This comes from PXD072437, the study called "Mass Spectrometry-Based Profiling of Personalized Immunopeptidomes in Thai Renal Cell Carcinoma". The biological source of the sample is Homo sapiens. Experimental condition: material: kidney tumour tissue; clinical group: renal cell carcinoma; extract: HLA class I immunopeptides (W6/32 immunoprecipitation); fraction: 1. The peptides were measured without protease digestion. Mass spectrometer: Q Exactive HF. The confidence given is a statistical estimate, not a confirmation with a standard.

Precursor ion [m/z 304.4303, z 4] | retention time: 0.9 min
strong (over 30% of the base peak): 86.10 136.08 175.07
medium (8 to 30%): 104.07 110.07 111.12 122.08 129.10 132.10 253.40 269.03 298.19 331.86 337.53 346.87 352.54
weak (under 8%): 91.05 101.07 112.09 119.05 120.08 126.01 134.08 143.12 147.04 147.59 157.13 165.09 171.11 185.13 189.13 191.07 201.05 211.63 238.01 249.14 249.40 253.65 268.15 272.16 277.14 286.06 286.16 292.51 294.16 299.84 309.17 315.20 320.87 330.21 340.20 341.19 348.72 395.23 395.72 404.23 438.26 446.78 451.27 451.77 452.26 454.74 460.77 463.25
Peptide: HRKEKQLYL, very high
Elemental formula: C55H91N17O14; Precursor mass error: -0.9 ppm; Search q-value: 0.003; From protein: Tetratricopeptide repeat protein 9C (TTC9C, Q8N5M4); Residues: 159-167; Taxon: Homo sapiens; Order not fixed by the main ion series: H1-R2, E4-K5
Labelled peaks:
86.10 → Imm-L/I
136.08 → Imm-Y
110.07 → Imm-H
132.10 → y1
395.72 → b6-NH3^2
404.23 → b6^2
460.77 → b7^2
395.23 → b6-H2O^2
294.16 → b2
340.20 → b5^2
451.77 → b7-H2O^2
277.14 → b2-NH3
452.26 → b7-NH3^2
112.09 → Imm-R-NH3
147.59 → b2^2
101.07 → Imm-Q
211.63 → b3^2